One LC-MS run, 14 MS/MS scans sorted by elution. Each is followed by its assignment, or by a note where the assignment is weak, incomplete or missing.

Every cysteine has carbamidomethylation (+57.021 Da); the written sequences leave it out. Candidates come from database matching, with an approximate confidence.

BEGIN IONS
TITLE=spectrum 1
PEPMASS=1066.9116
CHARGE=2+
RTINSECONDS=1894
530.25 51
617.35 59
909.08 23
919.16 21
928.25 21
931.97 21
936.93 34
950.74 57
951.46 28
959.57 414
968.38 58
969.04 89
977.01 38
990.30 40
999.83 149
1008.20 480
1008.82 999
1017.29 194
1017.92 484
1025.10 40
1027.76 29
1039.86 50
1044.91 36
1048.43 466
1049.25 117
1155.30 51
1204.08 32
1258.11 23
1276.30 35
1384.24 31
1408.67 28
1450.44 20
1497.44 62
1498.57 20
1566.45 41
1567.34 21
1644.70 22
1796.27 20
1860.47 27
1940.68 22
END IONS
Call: S(+79.97)ATLSSTESTAS(+79.97)GM(+15.99)QDEVR [30%] or SATLS(+79.97)STESTAS(+79.97)GM(+15.99)QDEVR [20%] or SATLSS(+79.97)TESTAS(+79.97)GM(+15.99)QDEVR [15%] or SAT(+79.97)LSSTESTAS(+79.97)GM(+15.99)QDEVR [10%]
Assignments for the first candidate: y8 (1017.29); y11 +STA (1276.30); y8-H3PO4 (919.16); y9-H3PO4 (990.30); y13-H3PO4 (1408.67); b18-H3PO4 (1860.47); b18-H2O (1940.68); p-H3PO4²⁺ (1017.92)

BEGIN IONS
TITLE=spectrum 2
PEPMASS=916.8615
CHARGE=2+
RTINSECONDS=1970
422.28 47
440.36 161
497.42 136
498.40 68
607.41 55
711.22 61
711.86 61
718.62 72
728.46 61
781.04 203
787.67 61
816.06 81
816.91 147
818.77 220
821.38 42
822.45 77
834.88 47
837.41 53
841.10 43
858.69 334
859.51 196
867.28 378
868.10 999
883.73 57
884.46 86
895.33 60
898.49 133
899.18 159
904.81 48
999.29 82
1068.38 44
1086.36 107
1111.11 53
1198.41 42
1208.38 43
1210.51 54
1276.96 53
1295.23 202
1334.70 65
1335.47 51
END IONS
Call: AELGM(+15.99)NDS(+79.97)PSQS(+79.97)PPVK [75%] or AELGM(+15.99)NDSPS(+79.97)QS(+79.97)PPVK [10%] or AELGM(+15.99)NDS(+79.97)PS(+79.97)QSPPVK [5%]
Assignments for the first candidate: y4 (440.36); y5 +S(+79.97) (607.41); y7 +SQ (822.45); y9 +S(+79.97)P (1086.36); y14²⁺ (816.91); y4-H2O (422.28); y8-H3PO4 (821.38); y9-H2O (1068.38); b11-H2O (1208.38); a11 (1198.41); p-H3PO4²⁺ (868.10)

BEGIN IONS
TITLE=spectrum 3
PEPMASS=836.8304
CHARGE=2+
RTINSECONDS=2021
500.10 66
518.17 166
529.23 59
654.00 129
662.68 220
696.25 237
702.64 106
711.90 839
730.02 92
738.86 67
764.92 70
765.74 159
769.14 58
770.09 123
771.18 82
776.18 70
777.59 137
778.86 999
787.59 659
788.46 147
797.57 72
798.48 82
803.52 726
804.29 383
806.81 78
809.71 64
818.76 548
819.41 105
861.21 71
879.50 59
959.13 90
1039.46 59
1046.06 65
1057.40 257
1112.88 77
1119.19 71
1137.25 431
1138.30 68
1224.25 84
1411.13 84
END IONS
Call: YSPTS(+79.97)PTYS(+79.97)PTSPK [40%] or YSPTSPT(+79.97)YS(+79.97)PTSPK [15%] or YSPTS(+79.97)PTYSPTS(+79.97)PK [10%] or YSPTSPTYS(+79.97)PTS(+79.97)PK [10%]
Assignments for the first candidate: y5 (529.23); y6 +S(+79.97) (696.25); y9 +PTY (1057.40); y10 +S(+79.97) (1224.25); y12²⁺ +PT (711.90); y9-H2O (1039.46); b5-H3PO4 (518.17); b8-H3PO4 (879.50); p-H3PO4²⁺ (787.59)

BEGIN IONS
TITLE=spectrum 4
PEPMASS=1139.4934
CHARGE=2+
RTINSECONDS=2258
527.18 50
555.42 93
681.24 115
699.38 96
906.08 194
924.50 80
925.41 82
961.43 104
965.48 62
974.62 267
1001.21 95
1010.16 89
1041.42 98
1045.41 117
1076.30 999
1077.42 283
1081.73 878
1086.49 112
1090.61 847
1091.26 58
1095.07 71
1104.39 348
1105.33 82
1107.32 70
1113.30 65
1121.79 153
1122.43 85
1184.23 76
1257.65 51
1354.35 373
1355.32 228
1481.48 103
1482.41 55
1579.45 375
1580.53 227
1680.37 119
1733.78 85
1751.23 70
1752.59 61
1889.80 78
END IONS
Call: VCAPVATPQPTPPCS(+79.97)PS(+79.97)PVR [45%] or VCAPVATPQPT(+79.97)PPCS(+79.97)PSPVR [40%] or VCAPVATPQPT(+79.97)PPCSPS(+79.97)PVR [10%]
Assignments for the first candidate: y11 (1354.35); y13 +PQ (1579.45); y14 +T (1680.37); y17²⁺ +PVA (974.62); y18²⁺ +A (1010.16); b5 (527.18); b7 +AT (699.38); b9 +PQ (924.50); b11 +PT (1122.43); y13-H3PO4 (1481.48); y16-H3PO4 (1752.59); y17-H3PO4²⁺ (925.41); y17-H2O²⁺ (965.48); b7-H2O (681.24); b11-H2O (1104.39); p-H3PO4²⁺ (1090.61); b11-H2O iso1 (1105.33); y11 iso1 (1355.32); y13 iso1 (1580.53)

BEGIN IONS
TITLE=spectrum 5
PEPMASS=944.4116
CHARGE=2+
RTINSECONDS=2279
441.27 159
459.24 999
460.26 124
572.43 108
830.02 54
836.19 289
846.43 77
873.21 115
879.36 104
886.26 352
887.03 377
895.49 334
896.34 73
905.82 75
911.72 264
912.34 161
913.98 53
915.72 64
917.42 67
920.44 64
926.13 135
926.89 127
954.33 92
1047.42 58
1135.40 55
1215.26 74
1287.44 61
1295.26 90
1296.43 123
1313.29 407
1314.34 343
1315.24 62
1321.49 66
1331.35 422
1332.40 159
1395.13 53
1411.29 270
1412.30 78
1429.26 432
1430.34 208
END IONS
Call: NLATS(+79.97)ADT(+79.97)PPSTIPGTGK [55%] or NLAT(+79.97)SADT(+79.97)PPSTIPGTGK [30%]
Protein match: Serine/threonine-protein kinase SMG1 (Smg1, Q8BKX6)
Assignments for the first candidate: y5 (459.24); y6 +I (572.43); y10 (954.33); y11 +T(+79.97) (1135.40); y13 +AD (1321.49); b11 (1215.26); b13 +TI (1429.26); y5-H2O (441.27); b8-H3PO4 (836.19); b8-NH3 (917.42); b13-H3PO4 (1331.35); b13-H2O (1411.29); p-H3PO4²⁺ (895.49); y5 iso1 (460.26); b13-H3PO4 iso1 (1332.40); b13 iso1 (1430.34)

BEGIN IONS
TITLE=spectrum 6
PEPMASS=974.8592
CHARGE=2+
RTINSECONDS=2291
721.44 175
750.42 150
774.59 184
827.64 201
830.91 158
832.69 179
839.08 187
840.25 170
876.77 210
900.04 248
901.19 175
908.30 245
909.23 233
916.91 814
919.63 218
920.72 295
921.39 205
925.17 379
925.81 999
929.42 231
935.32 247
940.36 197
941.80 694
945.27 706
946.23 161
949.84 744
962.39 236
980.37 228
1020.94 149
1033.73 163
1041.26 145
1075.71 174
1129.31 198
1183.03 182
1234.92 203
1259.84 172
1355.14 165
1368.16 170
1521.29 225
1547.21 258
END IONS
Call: none found

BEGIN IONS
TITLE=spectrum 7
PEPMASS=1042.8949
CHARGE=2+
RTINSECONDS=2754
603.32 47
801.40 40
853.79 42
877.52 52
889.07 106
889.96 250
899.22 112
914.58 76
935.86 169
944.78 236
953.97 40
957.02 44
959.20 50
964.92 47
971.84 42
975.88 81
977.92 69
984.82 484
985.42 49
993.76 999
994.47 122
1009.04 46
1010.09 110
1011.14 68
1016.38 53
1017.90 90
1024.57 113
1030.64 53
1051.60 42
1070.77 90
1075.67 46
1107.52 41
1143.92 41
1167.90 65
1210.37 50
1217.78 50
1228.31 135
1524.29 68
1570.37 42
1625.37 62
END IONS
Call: TGWDTS(+79.97)ESELS(+79.97)EGELER [30%] or T(+79.97)GWDTSESELS(+79.97)EGELER [30%] or TGWDT(+79.97)SESELS(+79.97)EGELER [20%] or TGWDTSES(+79.97)ELS(+79.97)EGELER [15%]
Protein match: Pre-mRNA-processing factor 40 homolog B (Prpf40b, Q80W14)
Assignments for the first candidate: y5 (603.32); y7 +S(+79.97)E (899.22); y10 +SEL (1228.31); y12 +S(+79.97)E (1524.29); y13 +T (1625.37); y7-H3PO4 (801.40); y10-H2O (1210.37); b14-H3PO4 (1570.37); p-H3PO4²⁺ (993.76)

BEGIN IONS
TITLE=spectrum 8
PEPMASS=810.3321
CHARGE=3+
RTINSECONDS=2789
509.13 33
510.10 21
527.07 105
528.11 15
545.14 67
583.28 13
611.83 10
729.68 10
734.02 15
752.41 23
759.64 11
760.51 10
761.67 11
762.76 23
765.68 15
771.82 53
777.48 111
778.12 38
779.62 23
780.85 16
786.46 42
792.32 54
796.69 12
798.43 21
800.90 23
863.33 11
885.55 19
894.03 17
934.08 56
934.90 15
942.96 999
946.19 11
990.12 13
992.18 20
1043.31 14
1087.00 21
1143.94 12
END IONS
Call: NTETVPS(+79.97)QNNSGSSS(+79.97)PVFNFR [20%] or NTETVPSQNNS(+79.97)GSSS(+79.97)PVFNFR [20%] or NTETVPSQNNSGS(+79.97)SS(+79.97)PVFNFR [15%] or NTETVPSQNNSGSS(+79.97)S(+79.97)PVFNFR [15%]
Assignments for the first candidate: y6 (779.62); y16²⁺ (942.96); b5 (545.14); y16-H2O²⁺ (934.08); b5-H2O (527.07); b7-NH3 (792.32); b5-H2O iso1 (528.11)

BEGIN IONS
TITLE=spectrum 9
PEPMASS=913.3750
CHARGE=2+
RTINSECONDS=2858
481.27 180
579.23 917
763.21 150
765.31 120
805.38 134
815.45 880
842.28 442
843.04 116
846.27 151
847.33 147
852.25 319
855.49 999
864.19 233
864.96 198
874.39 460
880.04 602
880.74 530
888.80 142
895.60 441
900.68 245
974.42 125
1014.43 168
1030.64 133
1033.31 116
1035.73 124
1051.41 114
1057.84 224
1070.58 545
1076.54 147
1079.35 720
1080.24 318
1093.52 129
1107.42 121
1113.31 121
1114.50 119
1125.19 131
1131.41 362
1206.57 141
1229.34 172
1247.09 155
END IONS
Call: LATS(+79.97)S(+79.97)PEQSWPSTFK [55%] or LAT(+79.97)SS(+79.97)PEQSWPSTFK [20%] or LAT(+79.97)S(+79.97)SPEQSWPSTFK [10%]
Protein match: Protein PML (Pml, Q60953)
Assignments for the first candidate: y5 (579.23); y6 +W (765.31); y7 +S (852.25); y10 +PEQ (1206.57); b7 (846.27); b8 +Q (974.42); b10-H2O (1229.34); p-H3PO4²⁺ (864.19)

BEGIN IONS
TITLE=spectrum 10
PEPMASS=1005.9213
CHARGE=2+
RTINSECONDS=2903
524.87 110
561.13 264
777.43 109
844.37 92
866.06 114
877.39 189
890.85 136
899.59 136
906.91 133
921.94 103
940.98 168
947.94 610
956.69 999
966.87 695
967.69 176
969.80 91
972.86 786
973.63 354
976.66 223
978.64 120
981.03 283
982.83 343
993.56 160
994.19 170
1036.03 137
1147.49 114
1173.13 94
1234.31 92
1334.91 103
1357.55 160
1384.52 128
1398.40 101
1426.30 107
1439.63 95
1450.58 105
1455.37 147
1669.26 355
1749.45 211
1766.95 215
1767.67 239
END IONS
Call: IVETINS(+79.97)DS(+79.97)DSEFGIPK [75%]
Assignments: y5 (561.13); y7 +SE (777.43); y12 (1455.37); y14 +TI (1669.26); b10 (1234.31); b12 +SE (1450.58); b15 +FGI (1767.67); y12-H3PO4 (1357.55); y15-H2O²⁺ (890.85); b15-H2O (1749.45); p-H3PO4²⁺ (956.69)

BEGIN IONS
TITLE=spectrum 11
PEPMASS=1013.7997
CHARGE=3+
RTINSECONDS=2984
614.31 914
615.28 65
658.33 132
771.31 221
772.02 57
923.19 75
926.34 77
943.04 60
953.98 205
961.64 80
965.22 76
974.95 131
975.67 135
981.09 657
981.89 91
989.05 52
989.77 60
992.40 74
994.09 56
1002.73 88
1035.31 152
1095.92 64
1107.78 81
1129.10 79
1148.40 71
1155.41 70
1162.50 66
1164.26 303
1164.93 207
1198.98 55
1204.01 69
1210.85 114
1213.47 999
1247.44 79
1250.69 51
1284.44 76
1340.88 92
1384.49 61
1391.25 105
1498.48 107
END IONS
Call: GLTTVFSGSGQPAS(+79.97)QPES(+79.97)PQPLVSPAPSR [80%]
Assignments: y6 (614.31); y9 +PLV (923.19); y11 +PQ (1148.40); y12²⁺ +S(+79.97) (658.33); y14²⁺ +PE (771.31); y18²⁺ (1002.73); y23²⁺ (1210.85); y24²⁺ +F (1284.44); b11 (1035.31); b15 (1498.48); b21²⁺ (1107.78); b23²⁺ +LV (1213.47); b23-H3PO4²⁺ (1164.93); y18-H3PO4²⁺ or y17²⁺ (953.98); b26²⁺ or b27-H3PO4²⁺ (1340.88); p-H3PO4³⁺ (981.09); y6 iso1 (615.28)

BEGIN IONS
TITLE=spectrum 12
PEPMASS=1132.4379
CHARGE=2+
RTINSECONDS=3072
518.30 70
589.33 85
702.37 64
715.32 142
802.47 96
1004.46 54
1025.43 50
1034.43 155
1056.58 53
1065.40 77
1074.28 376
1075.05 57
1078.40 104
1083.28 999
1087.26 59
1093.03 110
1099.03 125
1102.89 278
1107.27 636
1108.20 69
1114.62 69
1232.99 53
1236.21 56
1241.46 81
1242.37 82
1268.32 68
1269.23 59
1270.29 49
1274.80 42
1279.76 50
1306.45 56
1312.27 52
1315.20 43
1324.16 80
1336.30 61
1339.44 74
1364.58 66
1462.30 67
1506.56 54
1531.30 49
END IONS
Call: ASWGLQDS(+79.97)PGS(+79.97)TDSPWQER [45%] or ASWGLQDS(+79.97)PGST(+79.97)DSPWQER [20%] or ASWGLQDS(+79.97)PGSTDS(+79.97)PWQER [15%]
Assignments for the first candidate: y5 (715.32); y10 (1242.37); y11 +P (1339.44); y12 +S(+79.97) (1506.56); b13 (1462.30); y9-H3PO4 (1087.26); y11-H3PO4 (1241.46); b13-H3PO4 (1364.58); b14-H2O (1531.30); y6 or y13-H2O²⁺ (802.47); p-H3PO4²⁺ (1083.28)

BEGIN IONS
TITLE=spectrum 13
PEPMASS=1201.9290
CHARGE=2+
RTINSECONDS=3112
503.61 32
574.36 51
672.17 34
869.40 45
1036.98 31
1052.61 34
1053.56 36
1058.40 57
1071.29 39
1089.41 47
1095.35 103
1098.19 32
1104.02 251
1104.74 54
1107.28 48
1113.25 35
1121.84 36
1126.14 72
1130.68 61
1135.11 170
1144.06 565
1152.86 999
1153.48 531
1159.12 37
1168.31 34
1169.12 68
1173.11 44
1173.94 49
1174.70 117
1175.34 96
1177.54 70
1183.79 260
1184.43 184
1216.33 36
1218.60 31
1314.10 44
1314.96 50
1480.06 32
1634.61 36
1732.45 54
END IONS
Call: GPGSWWTSTES(+79.97)LCSDASGDS(+79.97)R [30%] or GPGSWWTSTESLCS(+79.97)DASGDS(+79.97)R [30%] or GPGSWWTSTES(+79.97)LCSDAS(+79.97)GDSR [10%] or GPGSWWTSTESLCS(+79.97)DAS(+79.97)GDSR [10%]
Assignments for the first candidate: y6 (672.17); y15 (1732.45); b10 (1089.41); y11-H3PO4 (1216.33); y15-H3PO4 (1634.61); b10-H2O (1071.29); p-H3PO4²⁺ (1152.86)

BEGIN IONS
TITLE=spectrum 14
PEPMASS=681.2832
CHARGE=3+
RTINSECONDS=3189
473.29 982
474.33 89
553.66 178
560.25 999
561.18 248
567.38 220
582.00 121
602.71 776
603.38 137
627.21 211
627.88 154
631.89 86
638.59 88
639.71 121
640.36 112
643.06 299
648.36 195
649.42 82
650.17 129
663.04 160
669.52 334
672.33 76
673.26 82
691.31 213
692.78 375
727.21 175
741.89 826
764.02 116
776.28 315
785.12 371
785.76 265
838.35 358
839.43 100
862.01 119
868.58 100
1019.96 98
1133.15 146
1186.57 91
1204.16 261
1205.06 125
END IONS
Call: S(+79.97)QSQAS(+79.97)LTGLAFMSPSNR [30%] or S(+79.97)QS(+79.97)QASLTGLAFMSPSNR [20%] or S(+79.97)QSQASLT(+79.97)GLAFMSPSNR [15%] or SQS(+79.97)QAS(+79.97)LTGLAFMSPSNR [10%]
Assignments for the first candidate: y4 (473.29); y5 +S (560.25); y6 +M (691.31); y7 +F (838.35); b10²⁺ (567.38); b11²⁺ +A (602.71); b13²⁺ +FM (741.89); b14²⁺ +S (785.76); y6-H2O (673.26); b11-H3PO4²⁺ (553.66); b12-H3PO4²⁺ (627.21); b13-H3PO4²⁺ (692.78); b14-H2O²⁺ (776.28); y4 iso1 (474.33); y5 iso1 (561.18); y7 iso1 (839.43)

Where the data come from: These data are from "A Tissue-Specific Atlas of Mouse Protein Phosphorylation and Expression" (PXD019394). Material from Mus musculus was analysed. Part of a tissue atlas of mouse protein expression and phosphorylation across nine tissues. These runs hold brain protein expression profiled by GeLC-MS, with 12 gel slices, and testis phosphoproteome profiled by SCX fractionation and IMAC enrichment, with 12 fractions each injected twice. Tissue protein extracts separated by SDS-PAGE (65 µg), gel slices digested in-gel with trypsin; phosphopeptides enriched by SCX fractionation and IMAC; LC-MS/MS on LTQ-Velos-Orbitrap. Conditions of this sample: run type: fraction series; material: testis; extract: phosphopeptides, SCX-IMAC enrichment; fraction: 2. The protease here was trypsin. Ions fragmented via CID. Expect fragment mass errors of up to 0.5 m/z.